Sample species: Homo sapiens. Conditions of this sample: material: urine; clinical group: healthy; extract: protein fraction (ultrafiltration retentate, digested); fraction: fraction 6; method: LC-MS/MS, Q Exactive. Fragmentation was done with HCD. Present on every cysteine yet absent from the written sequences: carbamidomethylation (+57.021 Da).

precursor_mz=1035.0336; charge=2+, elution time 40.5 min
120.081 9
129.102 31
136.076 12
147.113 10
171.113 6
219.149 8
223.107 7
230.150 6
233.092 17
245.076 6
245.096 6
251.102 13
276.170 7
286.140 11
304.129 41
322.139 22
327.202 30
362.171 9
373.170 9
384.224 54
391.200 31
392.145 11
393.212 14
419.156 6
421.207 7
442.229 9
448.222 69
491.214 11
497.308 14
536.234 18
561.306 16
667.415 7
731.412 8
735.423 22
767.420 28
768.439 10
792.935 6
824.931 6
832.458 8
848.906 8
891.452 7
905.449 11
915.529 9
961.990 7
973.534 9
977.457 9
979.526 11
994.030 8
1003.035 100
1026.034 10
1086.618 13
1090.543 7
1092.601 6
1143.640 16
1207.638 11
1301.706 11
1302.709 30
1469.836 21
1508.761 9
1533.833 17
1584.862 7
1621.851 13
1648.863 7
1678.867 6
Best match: YSAVDPTKDIFTGLIGPM[Oxidation]K
ID confidence: 0.99
PTMs: oxidation on M18; Chemical formula: C94H149N21O29S; Calculated monoisotopic mass: 2068.0551 Da; Bonds covered: 13 of 18; Precursor neutral mass: 2068.053 Da; Order taken from the database: Y1-S2, P6-K8, G13-L14, P17-M18
Ion assignments:
147.113	y1
391.200	y3
448.222	y4
561.306	y5
731.412	y7
832.458	y8
979.526	y9
1092.601	y10
1207.638	y11
1533.833	y14
767.420	y14(2+)
1648.863	y15
824.931	y15(2+)
251.102	b2
322.139	b3
421.207	b4
536.234	b5
977.457	b9
1090.543	b10
1508.761	b14
1621.851	b15
1678.867	b16
129.102	y1-18
230.150	y2-64
327.202	y3-64
384.224	y4-64
497.308	y5-64
667.415	y7-64
915.529	y9-64
1143.640	y11-64
1469.836	y14-64
735.423	y14-64(2+)
1584.862	y15-64
792.935	y15-64(2+)
233.092	b2-18
304.129	b3-18
223.107	a2
393.212	a4
1003.035	precursor-64(2+)
1026.034	precursor-18(2+)
171.113	internal AV
245.096	internal PM[Oxidation]
286.140	internal AVD
373.170	internal SAVD
442.229	internal DPTK
120.081	imm(F)
136.076	imm(Y)